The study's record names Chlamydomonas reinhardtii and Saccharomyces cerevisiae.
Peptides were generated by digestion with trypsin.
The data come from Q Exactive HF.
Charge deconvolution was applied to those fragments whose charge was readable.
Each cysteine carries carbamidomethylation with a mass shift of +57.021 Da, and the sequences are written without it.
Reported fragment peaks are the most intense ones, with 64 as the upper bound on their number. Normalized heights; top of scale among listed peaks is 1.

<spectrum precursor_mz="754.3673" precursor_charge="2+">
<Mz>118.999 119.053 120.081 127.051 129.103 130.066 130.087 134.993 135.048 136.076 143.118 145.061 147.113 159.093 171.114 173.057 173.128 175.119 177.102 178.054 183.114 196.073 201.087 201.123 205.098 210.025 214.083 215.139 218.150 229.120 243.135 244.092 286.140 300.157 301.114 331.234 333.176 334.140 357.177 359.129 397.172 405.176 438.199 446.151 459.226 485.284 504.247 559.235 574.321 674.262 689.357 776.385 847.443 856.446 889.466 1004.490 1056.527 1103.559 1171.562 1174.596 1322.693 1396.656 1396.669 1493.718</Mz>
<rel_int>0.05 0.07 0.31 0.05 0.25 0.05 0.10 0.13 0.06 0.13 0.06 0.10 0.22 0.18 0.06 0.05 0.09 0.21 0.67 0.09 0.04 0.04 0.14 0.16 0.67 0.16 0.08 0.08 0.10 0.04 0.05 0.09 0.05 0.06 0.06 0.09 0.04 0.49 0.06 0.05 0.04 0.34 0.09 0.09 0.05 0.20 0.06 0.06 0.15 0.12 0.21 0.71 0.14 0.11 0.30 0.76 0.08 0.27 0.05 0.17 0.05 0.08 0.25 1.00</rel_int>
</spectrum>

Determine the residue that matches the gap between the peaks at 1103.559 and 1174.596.
Gap: 71.037 | Match: alanine (A) | Residue mass: 71.037

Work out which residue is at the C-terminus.
K, lysine.

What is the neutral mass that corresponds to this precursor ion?
1506.720 Da, obtained as 2 × (m/z − 1.00728).

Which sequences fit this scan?
GFEAVDISDNELAK (secure)

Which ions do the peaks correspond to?
- 120.081: F immonium
- 129.103: y1-H2O+
- 130.087: y1-NH3+
- 143.118: internal AV-CO
- 147.113: y1+
- 171.114: internal AV
- 177.102: a2+
- 201.087: internal EA
- 201.123: y2-NH3+
- 205.098: b2+
- 215.139: internal EL-CO
- 218.150: y2+
- 229.120: internal DI
- 243.135: internal EL
- 244.092: internal NE
- 286.140: internal AVD
- 300.157: internal EAV
- 331.234: y3+
- 334.140: b3+
- 357.177: internal NEL
- 405.176: b4+
- 446.151: internal SDNE
- 504.247: b5+
- 574.321: y5+
- 776.385: y7+
- 889.466: y8+
- 1004.490: y9+
- 1103.559: y10+
- 1174.596: y11+

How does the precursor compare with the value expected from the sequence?
We calculate m/z 754.3674, so the error is -0.1 ppm.

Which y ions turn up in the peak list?
y1, y2, y3, y5, y7, y8, y9, y10 and y11.

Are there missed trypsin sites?
None.